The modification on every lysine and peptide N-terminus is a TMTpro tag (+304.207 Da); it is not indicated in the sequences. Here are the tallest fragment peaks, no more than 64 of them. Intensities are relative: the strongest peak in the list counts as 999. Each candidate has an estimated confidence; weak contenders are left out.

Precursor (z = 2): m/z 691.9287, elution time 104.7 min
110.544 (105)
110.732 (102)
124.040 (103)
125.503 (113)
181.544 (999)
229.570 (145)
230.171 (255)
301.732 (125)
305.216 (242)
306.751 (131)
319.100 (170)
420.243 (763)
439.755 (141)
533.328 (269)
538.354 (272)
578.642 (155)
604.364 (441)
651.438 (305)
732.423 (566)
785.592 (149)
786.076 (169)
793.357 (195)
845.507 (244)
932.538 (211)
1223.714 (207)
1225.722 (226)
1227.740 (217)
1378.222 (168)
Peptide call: DIAQLSK (confidence 99%)
PTMs: only the fixed ones; Molecular formula: C49[13C]14H109N11[15N]4O18; Calculated monoisotopic mass: 1381.8426 Da; Share of listed intensity explained: 46%; Cleavages seen: 6 of 6; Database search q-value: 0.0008; Protein's organism: Mus musculus; Measured neutral mass: 1381.843 Da
Assignments: intact tag = 305.216; b1 = 420.243; b2 = 533.328; y2 = 538.354; b3 = 604.364; y3 = 651.438; b4 = 732.423; b5 = 845.507; b6 = 932.538

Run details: The sample originates from Mus musculus. The study asks whether chronic fluoxetine treatment in young adulthood changes the synaptic proteome of the cerebral cortex in the Ts65Dn Down syndrome mouse model compared with euploid littermates. Male trisomic and euploid mice received fluoxetine or water from 28 to 88 days of age (4 per group), and synaptic fractions were compared by multiplexed quantitative proteomics. The peptides result from digestion with trypsin. MS instrument: Orbitrap Fusion.